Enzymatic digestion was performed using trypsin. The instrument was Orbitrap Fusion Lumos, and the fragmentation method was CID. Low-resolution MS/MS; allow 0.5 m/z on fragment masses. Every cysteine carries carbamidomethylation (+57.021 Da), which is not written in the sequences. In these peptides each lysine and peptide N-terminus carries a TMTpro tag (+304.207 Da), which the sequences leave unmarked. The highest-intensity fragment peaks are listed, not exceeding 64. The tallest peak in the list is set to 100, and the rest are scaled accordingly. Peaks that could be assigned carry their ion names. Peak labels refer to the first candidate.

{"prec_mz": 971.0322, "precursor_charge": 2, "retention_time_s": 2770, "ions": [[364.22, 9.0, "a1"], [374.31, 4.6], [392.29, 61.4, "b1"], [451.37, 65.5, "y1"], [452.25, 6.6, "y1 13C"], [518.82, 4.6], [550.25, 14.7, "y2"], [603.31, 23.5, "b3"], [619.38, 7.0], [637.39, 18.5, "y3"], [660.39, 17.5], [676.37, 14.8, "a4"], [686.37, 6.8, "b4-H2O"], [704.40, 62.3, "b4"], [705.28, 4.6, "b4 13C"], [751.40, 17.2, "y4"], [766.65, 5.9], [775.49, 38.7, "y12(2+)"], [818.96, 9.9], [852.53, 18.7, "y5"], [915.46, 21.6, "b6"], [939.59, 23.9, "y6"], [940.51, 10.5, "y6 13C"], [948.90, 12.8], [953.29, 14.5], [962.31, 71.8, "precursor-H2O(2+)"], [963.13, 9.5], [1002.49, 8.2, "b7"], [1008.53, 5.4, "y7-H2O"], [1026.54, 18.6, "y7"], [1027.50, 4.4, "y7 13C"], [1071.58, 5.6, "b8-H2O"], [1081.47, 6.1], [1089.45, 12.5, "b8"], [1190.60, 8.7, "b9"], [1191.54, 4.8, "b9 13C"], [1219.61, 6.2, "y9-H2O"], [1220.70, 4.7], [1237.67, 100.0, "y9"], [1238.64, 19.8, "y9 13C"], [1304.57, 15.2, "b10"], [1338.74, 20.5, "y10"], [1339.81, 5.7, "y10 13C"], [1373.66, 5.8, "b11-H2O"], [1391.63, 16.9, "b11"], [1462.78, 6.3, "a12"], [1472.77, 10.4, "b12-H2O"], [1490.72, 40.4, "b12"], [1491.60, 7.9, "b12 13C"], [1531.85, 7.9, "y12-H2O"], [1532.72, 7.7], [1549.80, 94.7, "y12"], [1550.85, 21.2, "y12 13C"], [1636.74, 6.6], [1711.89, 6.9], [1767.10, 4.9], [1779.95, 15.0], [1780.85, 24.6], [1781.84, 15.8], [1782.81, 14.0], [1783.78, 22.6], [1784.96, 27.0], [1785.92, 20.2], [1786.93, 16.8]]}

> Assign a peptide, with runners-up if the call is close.
SPNTPNSSTNSVK
ID confidence: very strong, 99%